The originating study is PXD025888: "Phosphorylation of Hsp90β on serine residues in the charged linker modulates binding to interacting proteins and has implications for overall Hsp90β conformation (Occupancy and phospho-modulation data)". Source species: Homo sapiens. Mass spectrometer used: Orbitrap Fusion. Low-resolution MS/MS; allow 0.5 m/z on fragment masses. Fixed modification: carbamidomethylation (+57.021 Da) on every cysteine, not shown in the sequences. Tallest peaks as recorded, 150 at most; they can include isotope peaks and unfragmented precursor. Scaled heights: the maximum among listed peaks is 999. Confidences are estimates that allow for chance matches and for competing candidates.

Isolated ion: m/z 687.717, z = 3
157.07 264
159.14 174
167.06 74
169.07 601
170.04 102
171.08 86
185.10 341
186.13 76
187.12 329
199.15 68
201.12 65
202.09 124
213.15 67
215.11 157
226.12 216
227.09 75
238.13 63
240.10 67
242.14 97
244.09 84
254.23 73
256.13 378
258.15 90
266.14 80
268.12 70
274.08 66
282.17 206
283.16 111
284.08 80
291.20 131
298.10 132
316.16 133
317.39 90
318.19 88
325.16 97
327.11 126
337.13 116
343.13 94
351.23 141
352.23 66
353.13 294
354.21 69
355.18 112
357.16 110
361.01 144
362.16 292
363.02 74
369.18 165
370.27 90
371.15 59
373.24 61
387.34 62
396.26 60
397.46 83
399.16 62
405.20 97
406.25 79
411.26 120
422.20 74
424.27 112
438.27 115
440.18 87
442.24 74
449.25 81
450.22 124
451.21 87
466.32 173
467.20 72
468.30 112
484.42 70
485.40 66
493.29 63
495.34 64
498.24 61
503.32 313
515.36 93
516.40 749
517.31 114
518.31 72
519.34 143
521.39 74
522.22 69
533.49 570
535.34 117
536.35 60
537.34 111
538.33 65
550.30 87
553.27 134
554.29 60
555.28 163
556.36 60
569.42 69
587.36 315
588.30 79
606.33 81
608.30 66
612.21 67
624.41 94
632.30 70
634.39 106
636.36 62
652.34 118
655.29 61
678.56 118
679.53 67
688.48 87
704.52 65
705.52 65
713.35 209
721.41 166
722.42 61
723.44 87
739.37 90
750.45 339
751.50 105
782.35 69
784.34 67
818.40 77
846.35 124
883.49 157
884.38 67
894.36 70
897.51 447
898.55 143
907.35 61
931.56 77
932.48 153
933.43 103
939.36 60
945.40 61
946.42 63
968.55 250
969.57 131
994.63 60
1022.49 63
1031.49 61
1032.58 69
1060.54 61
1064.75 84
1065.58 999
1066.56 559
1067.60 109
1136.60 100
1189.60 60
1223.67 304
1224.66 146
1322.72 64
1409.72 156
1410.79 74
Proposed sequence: PSPAISVSVSAPAFYAPQK[Label:13C(6)15N(2)]K[Label:13C(6)15N(2)] - 99%
PTMs: a heavy SILAC label on K19 and a heavy SILAC label on K20 | Calculated monoisotopic mass: 2060.1277 Da | Bond coverage: 16 of 19 | Order taken from the database: P1-S2, P17-Q18
Fragment matches: a2 (157.07); b2-H2O (167.06); b2 (185.10); a3 (254.23); b3 (282.17); y2 (291.20); a4 (325.16); b4 (353.13); b4 isotope (354.21); a5 (438.27); y7++ or b5-NH3 (449.25); b5 (466.32); b5 isotope (467.20); y4 (516.40); y4 isotope (517.31); y9++ (533.49); b6 (553.27); b6 isotope (554.29); y5 (587.36); y5 isotope (588.30); a7 (624.41); b7-H2O (634.39); b7 (652.34); y13++ (705.52); b8-H2O (721.41); b8-H2O isotope (722.42); b8 (739.37); y6 (750.45); y6 isotope (751.50); y7 (897.51); y7 isotope (898.55); y8 (968.55); y8 isotope (969.57); y9 (1065.58); y9 isotope (1066.56); y10 (1136.60); y11 (1223.67); y11 isotope (1224.66); y12 (1322.72); y13 (1409.72); y13 isotope (1410.79)